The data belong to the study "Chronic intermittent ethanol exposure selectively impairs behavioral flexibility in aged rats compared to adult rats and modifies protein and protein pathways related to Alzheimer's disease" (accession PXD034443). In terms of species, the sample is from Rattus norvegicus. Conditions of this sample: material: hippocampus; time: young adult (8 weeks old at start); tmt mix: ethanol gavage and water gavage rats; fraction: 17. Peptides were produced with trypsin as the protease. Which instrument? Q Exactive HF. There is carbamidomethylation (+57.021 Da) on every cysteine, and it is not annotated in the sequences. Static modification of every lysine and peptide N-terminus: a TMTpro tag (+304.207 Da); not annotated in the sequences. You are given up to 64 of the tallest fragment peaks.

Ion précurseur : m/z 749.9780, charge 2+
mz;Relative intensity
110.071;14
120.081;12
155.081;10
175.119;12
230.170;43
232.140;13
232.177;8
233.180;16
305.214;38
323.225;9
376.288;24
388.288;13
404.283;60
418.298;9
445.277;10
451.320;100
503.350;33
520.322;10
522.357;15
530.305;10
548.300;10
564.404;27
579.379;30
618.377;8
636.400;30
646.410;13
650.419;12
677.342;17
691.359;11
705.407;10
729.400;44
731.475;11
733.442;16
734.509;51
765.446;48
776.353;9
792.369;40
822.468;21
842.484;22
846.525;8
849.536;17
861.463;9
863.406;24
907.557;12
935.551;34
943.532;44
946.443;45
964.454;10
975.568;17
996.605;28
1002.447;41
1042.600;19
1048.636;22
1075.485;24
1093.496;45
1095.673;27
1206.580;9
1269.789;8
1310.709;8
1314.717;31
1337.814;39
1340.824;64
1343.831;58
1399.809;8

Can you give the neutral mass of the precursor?
The expression (m/z − 1.00728) × 2 evaluates to 1497.941 Da.

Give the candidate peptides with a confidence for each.
VVFN(deam)GLLK - 99%

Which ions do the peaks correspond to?
- y1, 451.320
- b1, 404.283
- y4, 734.509
- b4, 765.446
- cleaved tag, 305.214
- b6, 935.551
- b2, 503.350
- y6, 996.605
- y2, 564.404
- y7, 1095.673
- a1, 376.288
- b7, 1048.636
- b5, 822.468
- y5, 849.536
- Imm-F, 120.081
- a6, 907.557
- b3, 650.419

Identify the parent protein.
Protein kinase C epsilon type (Prkce, P09216), residues 2 to 9.

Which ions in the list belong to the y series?
y1, y2, y4, y5, y6 and y7.

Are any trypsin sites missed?
None.